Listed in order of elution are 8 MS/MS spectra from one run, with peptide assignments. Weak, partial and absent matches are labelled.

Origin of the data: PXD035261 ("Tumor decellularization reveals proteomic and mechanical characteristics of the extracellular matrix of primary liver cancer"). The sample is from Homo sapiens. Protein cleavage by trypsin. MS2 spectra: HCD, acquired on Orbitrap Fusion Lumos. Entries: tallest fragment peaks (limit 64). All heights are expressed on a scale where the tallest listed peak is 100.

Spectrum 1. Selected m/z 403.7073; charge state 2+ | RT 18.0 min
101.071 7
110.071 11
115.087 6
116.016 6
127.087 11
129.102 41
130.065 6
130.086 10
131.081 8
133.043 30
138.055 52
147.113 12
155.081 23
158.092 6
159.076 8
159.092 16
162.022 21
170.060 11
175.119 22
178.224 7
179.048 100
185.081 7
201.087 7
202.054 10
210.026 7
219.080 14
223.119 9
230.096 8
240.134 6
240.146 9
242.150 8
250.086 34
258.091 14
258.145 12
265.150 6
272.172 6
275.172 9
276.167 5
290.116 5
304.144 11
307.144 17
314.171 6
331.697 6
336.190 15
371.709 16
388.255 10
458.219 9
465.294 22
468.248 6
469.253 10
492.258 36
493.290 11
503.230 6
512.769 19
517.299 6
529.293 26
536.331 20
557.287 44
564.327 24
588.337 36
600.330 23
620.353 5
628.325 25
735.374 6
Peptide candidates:
1. SMAELQK 0.90
Calculated monoisotopic mass: 805.4004 Da; Source protein: Cilia- and flagella-associated protein 251 (CFAP251, Q8TBY9)
Marked peaks:
imm. Q 101.07
y1-H2O 129.10
y1-NH3 130.09
y1 147.11
b2 219.08
y2-NH3 258.15
y2 275.17
b3 290.12
y3 388.26
y4 517.30
y5 588.34

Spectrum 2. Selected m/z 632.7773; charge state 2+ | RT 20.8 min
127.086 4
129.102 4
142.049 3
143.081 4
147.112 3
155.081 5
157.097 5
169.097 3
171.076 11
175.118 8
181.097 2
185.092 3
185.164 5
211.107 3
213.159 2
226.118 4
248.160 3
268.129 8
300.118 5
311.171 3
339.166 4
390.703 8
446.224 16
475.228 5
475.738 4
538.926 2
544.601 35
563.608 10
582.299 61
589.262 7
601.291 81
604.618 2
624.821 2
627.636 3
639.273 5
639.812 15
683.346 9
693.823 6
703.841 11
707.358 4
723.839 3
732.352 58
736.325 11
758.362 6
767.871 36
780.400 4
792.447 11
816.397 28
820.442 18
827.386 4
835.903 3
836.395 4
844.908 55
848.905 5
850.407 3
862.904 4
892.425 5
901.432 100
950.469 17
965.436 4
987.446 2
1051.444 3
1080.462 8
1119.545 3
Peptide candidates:
1. SPDDSC(+57.02)NQLTK 0.90
Calculated monoisotopic mass: 1263.5401 Da; Source protein: Glycogen [starch] synthase, liver (GYS2, P54840)
Marked peaks:
y1-H2O 129.10
y1 147.11
a2 157.10
b2 185.09
y2 248.16
b3 300.12
y10(2+) 589.26
y7 850.41
y8 965.44
y9 1080.46

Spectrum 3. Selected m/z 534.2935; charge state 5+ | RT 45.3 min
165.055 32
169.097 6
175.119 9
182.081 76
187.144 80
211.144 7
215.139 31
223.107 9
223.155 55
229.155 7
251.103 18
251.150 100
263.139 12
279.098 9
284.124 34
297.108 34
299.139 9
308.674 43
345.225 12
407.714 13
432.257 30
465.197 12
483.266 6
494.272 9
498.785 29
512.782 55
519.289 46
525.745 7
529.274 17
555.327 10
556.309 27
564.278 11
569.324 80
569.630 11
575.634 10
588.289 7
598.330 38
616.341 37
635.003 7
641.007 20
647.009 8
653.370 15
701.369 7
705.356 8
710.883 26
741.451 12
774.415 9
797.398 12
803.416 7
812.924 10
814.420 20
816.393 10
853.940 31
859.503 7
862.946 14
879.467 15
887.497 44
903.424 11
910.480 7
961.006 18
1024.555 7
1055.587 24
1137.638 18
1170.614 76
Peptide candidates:
1. TLLAEHHITNLGWHTLTLPSSGLR 0.90
Calculated monoisotopic mass: 2666.4293 Da; Source protein: Inhibin beta E chain (INHBE, P58166)
Marked peaks:
y1 175.12
a2 187.14
b2 215.14
y6(2+) 308.67
y3 345.23
y4 432.26
y5 519.29
b15(3+) 575.63
y6-H2O 598.33
y6 616.34
b17(3+) 647.01
b14-H2O(2+) 803.42
b15-H2O(2+) 853.94
b15(2+) 862.95
b16-H2O(2+) 910.48
b17-H2O(2+) 961.01
y21(2+) 1170.61

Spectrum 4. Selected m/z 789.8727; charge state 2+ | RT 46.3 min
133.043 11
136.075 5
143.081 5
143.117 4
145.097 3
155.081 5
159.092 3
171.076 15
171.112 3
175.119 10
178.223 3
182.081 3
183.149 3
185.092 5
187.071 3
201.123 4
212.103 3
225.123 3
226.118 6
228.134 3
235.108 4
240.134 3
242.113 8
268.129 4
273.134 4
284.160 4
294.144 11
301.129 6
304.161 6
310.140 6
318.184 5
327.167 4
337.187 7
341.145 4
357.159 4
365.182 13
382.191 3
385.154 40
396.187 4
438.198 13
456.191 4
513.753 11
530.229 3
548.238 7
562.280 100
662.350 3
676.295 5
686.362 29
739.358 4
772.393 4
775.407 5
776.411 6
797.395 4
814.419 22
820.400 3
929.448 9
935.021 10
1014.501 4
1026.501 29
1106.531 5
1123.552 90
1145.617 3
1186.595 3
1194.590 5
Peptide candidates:
1. (-17.03)-QLC(+57.02)APPDQPWVER 0.99
Calculated monoisotopic mass: 1577.7297 Da; Source protein: C-C motif chemokine 19 (CCL19, Q99731)
Marked peaks:
imm. C(cam) 133.04
imm. W 159.09
y1 175.12
b2 225.12
int(QP) 226.12
y2 304.16
int(PPD) 310.14
int(PDQ) 341.15
a3 357.16
b3 385.15
int(PPDQ) 438.20
b4 456.19
y8(2+) 513.75
y9(2+) 562.28
y5 686.36
y6-NH3 797.40
y6 814.42
y7 929.45
y8 1026.50
y9-NH3 1106.53
y9 1123.55
y10 1194.59

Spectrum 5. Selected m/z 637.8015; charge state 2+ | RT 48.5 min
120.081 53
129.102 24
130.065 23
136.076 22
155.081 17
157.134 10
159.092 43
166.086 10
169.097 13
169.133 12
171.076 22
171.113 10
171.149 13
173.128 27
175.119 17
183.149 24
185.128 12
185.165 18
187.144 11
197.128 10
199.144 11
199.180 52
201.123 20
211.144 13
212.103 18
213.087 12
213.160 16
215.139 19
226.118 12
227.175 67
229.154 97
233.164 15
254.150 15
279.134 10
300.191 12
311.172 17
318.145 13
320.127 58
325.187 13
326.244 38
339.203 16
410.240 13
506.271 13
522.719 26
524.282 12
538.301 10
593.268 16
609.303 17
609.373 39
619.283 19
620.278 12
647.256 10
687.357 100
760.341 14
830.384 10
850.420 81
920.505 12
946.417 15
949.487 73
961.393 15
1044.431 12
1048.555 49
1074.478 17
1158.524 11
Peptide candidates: unknown

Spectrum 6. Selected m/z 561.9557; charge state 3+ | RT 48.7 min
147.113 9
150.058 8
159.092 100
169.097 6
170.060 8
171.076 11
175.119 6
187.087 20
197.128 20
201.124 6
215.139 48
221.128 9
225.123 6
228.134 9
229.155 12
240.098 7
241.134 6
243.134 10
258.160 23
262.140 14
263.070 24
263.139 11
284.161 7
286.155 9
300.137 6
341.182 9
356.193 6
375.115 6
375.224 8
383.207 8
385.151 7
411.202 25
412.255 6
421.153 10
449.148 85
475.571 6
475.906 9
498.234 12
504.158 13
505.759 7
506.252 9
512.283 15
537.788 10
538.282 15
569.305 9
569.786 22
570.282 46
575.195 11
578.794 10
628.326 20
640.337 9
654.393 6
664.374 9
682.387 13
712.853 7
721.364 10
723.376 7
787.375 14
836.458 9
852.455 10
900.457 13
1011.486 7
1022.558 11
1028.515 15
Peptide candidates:
1. ELWVQQLM(+15.99)QHLDK 0.99
Calculated monoisotopic mass: 1682.8450 Da; Source protein: C-C motif chemokine 21 (CCL21, O00585)
Marked peaks:
y1 147.11
imm. W 159.09
a2 215.14
b2-H2O 225.12
int(VQ) 228.13
b2 243.13
int(WV-CO) 258.16
y2 262.14
int(WV) 286.16
int(VQQ) 356.19
y3 375.22
b3-H2O 411.20
y8-H2O(2+) 505.76
y8-NH3(2+) 506.25
y4 512.28
y9-H2O(2+) 569.79
y9-NH3(2+) 570.28
y9(2+) 578.79
y10(2+) 628.33
y5 640.34
y11-NH3(2+) 712.85
y11(2+) 721.36
y6-CH4SO 723.38
y6 787.38
y7-CH4SO 836.46
y7 900.46
y8-NH3 1011.49
y8 1028.52

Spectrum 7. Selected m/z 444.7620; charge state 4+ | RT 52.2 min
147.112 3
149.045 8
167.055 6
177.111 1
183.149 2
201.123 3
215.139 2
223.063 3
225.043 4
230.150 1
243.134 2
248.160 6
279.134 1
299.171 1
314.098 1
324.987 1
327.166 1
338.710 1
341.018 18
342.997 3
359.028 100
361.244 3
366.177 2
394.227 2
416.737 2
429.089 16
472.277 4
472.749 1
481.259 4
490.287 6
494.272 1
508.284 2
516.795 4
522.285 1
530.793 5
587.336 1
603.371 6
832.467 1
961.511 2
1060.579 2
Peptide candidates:
1. DLHKPIQEVIIELTK 0.99
Calculated monoisotopic mass: 1775.0193 Da; Source protein: All-trans-retinol dehydrogenase [NAD(+)] ADH4 (ADH4, P08319)
Marked peaks:
y1 147.11
a2 201.12
y2-H2O 230.15
y2 248.16
y3 361.24
b3 366.18
b7(2+) 416.74
y4-H2O 472.28
b8-NH3(2+) 472.75
b8(2+) 481.26
y4 490.29
b4 494.27
b9(2+) 530.79
b10(2+) 587.34
y5 603.37
b7 832.47
b8 961.51
b9 1060.58

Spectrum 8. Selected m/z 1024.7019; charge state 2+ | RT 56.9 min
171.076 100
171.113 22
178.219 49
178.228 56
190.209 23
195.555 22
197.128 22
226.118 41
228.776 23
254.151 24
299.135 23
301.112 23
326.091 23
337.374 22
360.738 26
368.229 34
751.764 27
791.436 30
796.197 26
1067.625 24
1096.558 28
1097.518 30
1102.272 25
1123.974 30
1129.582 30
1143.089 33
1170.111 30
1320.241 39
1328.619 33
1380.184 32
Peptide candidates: no confident match